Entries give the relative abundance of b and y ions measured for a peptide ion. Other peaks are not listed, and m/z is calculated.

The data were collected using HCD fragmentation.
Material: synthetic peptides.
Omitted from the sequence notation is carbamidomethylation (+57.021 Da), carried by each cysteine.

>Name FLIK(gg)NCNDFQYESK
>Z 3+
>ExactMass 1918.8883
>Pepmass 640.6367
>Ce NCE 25
质荷比 相对强度 归属
1304.521 11.0 y10
1190.478 6.0 y9
1119.525 2.0 b8
1030.448 10.0 y8
916.405 17.0 y7
886.917 13.0 y13++
830.375 100.0 y12++
801.378 24.0 y6
773.833 41.0 y11++
654.309 15.0 y5
652.764 4.0 y10++
616.382 4.0 b4
595.743 4.0 y9++
560.266 6.0 b8++
526.251 19.0 y4
502.753 2.0 b7++
374.244 6.0 b3
363.187 7.0 y3
261.160 43.0 b2
234.145 15.0 y2
147.113 7.0 y1
$$$$

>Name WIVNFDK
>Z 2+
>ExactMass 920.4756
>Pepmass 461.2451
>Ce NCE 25
质荷比 相对强度 归属
735.404 42.0 y6
622.320 100.0 y5
523.251 15.0 y4
409.208 6.0 y3
399.239 2.0 b3
300.171 17.0 b2
262.140 4.0 y2
147.113 4.0 y1
$$$$

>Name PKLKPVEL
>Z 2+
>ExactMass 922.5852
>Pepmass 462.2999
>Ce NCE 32
质荷比 相对强度 归属
826.540 43.0 y7
792.498 21.0 b7
698.445 49.0 y6
663.455 22.0 b6
585.361 29.0 y5
564.387 4.0 b5
467.334 25.0 b4
457.266 100.0 y4
413.773 12.0 y7++
396.753 29.0 b7++
360.213 2.0 y3
339.239 34.0 b3
332.231 16.0 b6++
282.697 3.0 b5++
261.145 15.0 y2
226.155 53.0 b2
132.102 44.0 y1
$$$$

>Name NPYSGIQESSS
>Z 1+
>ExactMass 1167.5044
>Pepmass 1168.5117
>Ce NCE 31
质荷比 相对强度 归属
1054.469 40.0 y10
976.437 14.0 b9
957.416 6.0 y9
889.405 28.0 b8
794.353 17.0 y8
760.362 31.0 b7
650.299 5.0 y6
632.304 81.0 b6
537.215 30.0 y5
519.220 100.0 b5
462.198 48.0 b4
409.157 6.0 y4
375.166 81.0 b3
280.114 5.0 y3
212.103 39.0 b2
193.082 5.0 y2
$$$$

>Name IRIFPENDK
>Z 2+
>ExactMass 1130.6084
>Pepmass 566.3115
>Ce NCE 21
质荷比 相对强度 归属
985.510 100.0 b8
870.483 34.0 b7
862.430 19.0 y7
756.440 63.0 b6
749.346 6.0 y6
602.278 61.0 y5
530.345 93.0 b4
376.183 57.0 y3
270.192 10.0 b2
262.140 30.0 y2
147.113 52.0 y1
$$$$